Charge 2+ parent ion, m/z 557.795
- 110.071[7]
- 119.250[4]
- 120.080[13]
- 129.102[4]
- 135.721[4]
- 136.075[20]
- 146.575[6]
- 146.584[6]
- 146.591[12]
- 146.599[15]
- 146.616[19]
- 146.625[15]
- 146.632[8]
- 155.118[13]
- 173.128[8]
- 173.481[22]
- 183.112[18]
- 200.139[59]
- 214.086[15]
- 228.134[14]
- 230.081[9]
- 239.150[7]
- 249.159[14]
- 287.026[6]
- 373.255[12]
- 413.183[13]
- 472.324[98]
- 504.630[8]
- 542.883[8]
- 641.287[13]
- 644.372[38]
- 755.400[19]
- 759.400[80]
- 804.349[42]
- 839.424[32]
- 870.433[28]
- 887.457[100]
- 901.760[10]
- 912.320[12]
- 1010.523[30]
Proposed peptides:
* NLQDGDVRVV, probability 0.99
Modifications: none
Explained intensity: 50%
Backbone bonds with an ion: 5 of 9
Measured neutral mass: 1113.575 Da
Marked peaks:
| m/z | ion |
|---|---|
| 373.255 | y3 |
| 472.324 | y4 |
| 644.372 | y6 |
| 759.400 | y7 |
| 887.457 | y8 |
| 228.134 | b2 |
| 870.433 | y8-17 |
| 200.139 | a2 |

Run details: Sample: Homo sapiens. Digestion enzyme: none used. Instrument: Orbitrap Fusion.